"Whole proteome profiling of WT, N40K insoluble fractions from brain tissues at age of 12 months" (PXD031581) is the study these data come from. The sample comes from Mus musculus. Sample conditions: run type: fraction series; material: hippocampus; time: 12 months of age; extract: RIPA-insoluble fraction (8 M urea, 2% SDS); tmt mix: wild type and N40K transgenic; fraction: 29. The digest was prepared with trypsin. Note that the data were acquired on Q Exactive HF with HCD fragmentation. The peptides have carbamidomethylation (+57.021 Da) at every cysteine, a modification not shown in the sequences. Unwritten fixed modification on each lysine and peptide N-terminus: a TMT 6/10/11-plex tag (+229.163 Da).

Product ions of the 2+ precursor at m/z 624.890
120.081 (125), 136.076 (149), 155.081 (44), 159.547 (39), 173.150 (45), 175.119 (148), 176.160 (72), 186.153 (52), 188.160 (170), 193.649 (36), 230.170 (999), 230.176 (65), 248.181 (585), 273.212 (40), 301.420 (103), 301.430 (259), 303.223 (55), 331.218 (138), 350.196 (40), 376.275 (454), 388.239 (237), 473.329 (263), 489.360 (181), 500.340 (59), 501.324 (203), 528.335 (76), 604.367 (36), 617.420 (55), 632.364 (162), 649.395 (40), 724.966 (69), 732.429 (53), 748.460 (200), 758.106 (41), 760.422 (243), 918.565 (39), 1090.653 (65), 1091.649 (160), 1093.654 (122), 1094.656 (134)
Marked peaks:
y(1): 376.275
y(2): 489.360
y(3): 617.420
y(4): 748.460
y(6): 918.565
b(1): 331.218
b(2): 388.239
b(3): 501.324
b(4): 632.364
b(5): 760.422
a(1): 303.223
a(3): 473.329
a(4): 604.367
a(5): 732.429
tag ion: 230.170
Peptide call: TGIMQLK
ID confidence: 0.99
Modified residues: only the fixed ones; Molecular formula: C50[13C]8H103N11[15N]2O14S; Monoisotopic mass: 1247.7677 Da; Bonds covered: 6 of 6; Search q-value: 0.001; Source protein: Phosphorylase b kinase regulatory subunit alpha, skeletal muscle isoform (Phka1, P18826); Protein positions: 1001-1007; Order not fixed by the main ion series: none